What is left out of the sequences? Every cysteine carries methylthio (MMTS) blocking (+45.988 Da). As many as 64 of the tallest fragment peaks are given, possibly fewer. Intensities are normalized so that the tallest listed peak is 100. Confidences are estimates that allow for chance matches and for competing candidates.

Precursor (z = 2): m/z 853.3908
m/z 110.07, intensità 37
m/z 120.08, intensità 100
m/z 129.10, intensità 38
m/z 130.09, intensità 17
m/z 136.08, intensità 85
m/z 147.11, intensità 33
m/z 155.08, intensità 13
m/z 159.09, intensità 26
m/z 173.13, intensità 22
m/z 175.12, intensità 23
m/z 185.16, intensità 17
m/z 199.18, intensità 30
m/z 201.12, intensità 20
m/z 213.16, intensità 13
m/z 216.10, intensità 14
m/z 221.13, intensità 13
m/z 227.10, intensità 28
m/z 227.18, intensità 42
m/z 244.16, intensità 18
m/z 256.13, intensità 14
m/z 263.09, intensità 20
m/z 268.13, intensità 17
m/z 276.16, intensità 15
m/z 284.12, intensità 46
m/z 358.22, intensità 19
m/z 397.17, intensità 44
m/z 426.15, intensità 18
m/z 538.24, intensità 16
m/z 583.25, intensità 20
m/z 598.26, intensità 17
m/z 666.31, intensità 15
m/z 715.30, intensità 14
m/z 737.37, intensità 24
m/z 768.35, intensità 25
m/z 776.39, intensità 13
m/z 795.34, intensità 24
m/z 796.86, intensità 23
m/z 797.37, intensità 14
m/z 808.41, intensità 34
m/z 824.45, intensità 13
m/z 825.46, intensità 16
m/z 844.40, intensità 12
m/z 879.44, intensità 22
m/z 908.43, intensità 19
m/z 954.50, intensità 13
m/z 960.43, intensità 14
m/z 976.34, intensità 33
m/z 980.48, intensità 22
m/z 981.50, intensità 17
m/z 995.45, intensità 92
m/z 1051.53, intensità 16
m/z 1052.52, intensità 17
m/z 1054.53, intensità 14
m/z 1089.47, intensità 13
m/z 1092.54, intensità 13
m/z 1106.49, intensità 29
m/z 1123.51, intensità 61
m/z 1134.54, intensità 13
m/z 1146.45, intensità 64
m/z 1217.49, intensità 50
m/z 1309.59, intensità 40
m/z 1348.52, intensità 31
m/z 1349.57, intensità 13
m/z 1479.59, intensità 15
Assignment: [+42.0106]-AGPEWQSLEQCLEK
ID confidence: 90%
Modifications: acetylation on the N-terminus
Theoretical neutral mass: 1704.7487 Da
Precursor error: +10.7 ppm
Cleavages seen: 12 of 13
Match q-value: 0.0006
Protein: Beta-ureidopropionase (Upb1, Q03248)
Location: 2-15
Organism: Rattus norvegicus
Order taken from the database: C11-L12
Fragment ions: 995.45 y_8 | 1123.51 y_9 | 284.12 int(GPE) | 397.17 b_4 | 1309.59 y_10 | 129.10 y_1-H2O | 147.11 y_1 | 1106.49 y_9-NH3 | 159.09 W immonium | 768.35 y_12^2 | 795.34 y_6 | 796.86 y_13^2 | 583.25 b_5 | 908.43 y_7 | 130.09 y_1-NH3 | 268.13 b_3 | 538.24 y_4 | 666.31 y_5 | 276.16 y_2

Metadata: The sample analysed here came from Rattus norvegicus. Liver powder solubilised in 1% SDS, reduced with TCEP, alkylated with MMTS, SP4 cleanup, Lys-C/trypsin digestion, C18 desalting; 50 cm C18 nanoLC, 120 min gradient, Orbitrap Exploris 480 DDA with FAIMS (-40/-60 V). Sample details: strain: BXH6 recombinant inbred; material: liver; genotype: Tuft1 nonsense mutant. Digestion: trypsin. Instrument: Orbitrap Exploris 480, HCD.